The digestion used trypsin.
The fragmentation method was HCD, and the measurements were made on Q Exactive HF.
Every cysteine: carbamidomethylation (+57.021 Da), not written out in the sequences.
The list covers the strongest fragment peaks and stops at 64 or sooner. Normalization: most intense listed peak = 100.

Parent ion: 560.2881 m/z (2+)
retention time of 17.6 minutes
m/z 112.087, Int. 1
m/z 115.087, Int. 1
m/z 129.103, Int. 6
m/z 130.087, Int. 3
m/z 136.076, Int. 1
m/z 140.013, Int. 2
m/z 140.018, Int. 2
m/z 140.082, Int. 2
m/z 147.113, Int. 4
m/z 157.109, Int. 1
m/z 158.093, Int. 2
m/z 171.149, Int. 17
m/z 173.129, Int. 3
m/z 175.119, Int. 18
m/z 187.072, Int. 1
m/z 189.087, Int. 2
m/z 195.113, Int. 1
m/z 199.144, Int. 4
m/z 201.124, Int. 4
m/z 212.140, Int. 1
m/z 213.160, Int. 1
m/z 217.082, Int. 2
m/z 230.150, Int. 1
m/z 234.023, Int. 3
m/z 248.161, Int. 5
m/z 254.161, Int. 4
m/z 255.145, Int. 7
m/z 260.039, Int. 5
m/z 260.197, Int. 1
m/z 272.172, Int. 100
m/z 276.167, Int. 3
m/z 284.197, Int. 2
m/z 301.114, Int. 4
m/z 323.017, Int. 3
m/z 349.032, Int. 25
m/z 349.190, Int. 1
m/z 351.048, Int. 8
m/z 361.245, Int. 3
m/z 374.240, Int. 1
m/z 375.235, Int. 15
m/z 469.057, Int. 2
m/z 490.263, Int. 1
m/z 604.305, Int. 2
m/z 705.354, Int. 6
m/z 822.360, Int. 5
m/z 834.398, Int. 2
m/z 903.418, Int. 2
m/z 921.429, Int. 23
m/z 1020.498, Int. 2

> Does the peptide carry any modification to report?
No modification to report.

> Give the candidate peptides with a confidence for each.
VVSETNDTRV - 0.99

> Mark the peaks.
- 921.429: y8
- 171.149: a2
- 375.235: y3
- 705.354: y6
- 199.144: b2
- 834.398: y7
- 903.418: y8-H2O
- 1020.498: y9
- 604.305: y5
- 112.087: imm. R-NH3
- 490.263: y4

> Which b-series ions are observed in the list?
b2.

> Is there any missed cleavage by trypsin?
Missed after R9; count 1.